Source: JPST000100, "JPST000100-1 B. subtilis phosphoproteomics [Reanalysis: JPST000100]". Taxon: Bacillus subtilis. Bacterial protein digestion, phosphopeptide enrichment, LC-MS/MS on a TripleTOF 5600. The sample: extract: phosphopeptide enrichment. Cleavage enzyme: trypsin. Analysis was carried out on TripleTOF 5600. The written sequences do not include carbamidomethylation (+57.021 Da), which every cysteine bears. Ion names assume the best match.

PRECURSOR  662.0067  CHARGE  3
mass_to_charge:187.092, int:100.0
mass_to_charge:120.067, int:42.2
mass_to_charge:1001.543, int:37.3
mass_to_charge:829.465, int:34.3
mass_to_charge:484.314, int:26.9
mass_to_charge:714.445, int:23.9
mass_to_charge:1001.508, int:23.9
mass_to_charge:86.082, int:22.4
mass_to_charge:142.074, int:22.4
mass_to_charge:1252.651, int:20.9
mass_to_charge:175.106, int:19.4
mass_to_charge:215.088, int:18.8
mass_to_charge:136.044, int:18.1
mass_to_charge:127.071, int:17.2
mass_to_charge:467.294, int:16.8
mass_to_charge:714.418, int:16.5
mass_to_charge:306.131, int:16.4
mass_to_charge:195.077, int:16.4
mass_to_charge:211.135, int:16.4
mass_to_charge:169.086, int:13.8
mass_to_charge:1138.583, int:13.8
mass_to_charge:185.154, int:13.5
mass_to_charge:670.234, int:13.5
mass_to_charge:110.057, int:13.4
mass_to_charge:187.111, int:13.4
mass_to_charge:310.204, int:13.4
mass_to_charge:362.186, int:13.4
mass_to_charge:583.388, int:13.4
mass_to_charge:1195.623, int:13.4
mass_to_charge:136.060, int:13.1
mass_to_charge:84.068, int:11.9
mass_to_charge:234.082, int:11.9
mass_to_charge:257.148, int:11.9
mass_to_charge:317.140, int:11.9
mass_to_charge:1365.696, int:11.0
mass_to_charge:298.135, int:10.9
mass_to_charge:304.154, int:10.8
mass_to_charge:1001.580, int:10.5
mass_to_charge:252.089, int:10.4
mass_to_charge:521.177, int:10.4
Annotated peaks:
ion	m/z
y5	583.388
y6 +M	714.445
y7 +D	829.465
y9 +GD	1001.508
y10 +H	1138.583
y13 +LGG	1365.696
y4-NH3	467.294
b3-H2O	298.135
a2	187.111
Matches: {"DVTGFVLGGHGDDMVPLVR": 0.90}
Mods: none; Monoisotopic mass: 1982.9884 Da; Mass error: +5.0 ppm; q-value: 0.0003; Protein's organism: Bacillus subtilis; Measured neutral mass: 1982.998 Da; Residues whose order the peaks leave open: D1-V6, L7-G9, G11-D12, V15-R19